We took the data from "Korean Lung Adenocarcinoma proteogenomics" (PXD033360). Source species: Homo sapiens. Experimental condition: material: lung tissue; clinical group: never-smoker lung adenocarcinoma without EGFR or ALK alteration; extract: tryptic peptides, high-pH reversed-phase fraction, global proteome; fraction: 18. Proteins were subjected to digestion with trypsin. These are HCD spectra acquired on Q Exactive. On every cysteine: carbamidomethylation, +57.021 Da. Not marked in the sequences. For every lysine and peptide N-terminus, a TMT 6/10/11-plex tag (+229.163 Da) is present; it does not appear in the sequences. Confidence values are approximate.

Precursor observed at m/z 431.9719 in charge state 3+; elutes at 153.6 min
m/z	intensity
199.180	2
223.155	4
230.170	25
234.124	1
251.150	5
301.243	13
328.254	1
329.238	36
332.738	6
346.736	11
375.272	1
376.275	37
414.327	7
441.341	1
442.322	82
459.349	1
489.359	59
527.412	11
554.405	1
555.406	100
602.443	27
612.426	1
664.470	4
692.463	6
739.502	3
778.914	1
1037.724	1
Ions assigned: 223.155: internal LH-CO; 230.170: tag ion; 251.150: internal LH; 301.243: a1; 329.238: b1; 346.736: b4++; 376.275: y1; 414.327: a2; 442.322: b2; 489.359: y2; 527.412: a3; 555.406: b3; 602.443: y3; 664.470: a4; 692.463: b4; 739.502: y4
Hits: {"VLLHLLK": "60%", "VILHLLK": "35%"}
Leucine and isoleucine cannot be told apart here.